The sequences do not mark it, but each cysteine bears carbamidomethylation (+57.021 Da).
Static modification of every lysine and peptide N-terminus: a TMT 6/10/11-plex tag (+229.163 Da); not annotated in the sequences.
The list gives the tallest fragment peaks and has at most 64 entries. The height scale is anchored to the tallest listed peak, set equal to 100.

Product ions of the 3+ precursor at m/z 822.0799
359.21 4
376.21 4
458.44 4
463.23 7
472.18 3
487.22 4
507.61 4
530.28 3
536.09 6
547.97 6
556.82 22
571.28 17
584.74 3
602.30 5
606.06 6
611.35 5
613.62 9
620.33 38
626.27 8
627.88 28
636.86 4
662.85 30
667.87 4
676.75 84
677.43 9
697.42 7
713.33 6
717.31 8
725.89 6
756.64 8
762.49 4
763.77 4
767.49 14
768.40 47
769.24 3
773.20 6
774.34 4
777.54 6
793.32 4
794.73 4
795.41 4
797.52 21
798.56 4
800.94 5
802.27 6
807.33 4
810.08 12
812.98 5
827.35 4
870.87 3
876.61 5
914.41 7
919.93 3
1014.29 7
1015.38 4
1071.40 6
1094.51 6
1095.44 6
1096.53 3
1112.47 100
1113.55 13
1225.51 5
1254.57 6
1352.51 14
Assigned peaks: 376.21 is y1, 463.23 is y2, 626.27 is y3, 713.33 is y4, 914.41 is y6, 1112.47 is y8, 556.82 is y8 2+, 1225.51 is y9, 613.62 is y9 2+, 697.42 is y11 2+, 472.18 is b5 2+, 1014.29 is b6, 1071.40 is b7, 620.33 is b9 2+, 1352.51 is b10, 676.75 is b10 2+, 919.93 is b15 2+, 1094.51 is y8-H2O, 602.30 is b3-H3PO4, 487.22 is b7-H3PO4 2+, 571.28 is b9-H3PO4 2+, 1254.57 is b10-H3PO4, 627.88 is b10-H3PO4 2+, 767.49 is b12-NH3 2+, 870.87 is b15-H3PO4 2+, 1113.55 is y8 iso1
Peptide: RFS(+79.97)DQAGPAIPTSNSYSK (99%)
Modified residues: phosphorylation on S3; Calculated monoisotopic mass: 2463.2201 Da; Precursor error: -0.9 ppm; Measured neutral mass: 2463.218 Da; Order taken from the database: R1-Q5, P8-A9, P11-T12, S13-N14

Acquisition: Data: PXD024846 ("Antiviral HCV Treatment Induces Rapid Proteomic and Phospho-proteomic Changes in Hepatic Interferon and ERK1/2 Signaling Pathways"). The specimen is from Homo sapiens. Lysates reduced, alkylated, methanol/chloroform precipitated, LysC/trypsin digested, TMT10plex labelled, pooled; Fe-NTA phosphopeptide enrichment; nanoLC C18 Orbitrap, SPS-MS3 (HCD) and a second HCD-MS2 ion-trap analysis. Sample details: material: liver biopsy; clinical group: chronic hepatitis C virus infection; treatment: before and after direct-acting antiviral therapy mixed in TMT plex. What were the spectra measured on? Orbitrap Fusion. Fragment masses are of low resolution, good to about 0.5 m/z.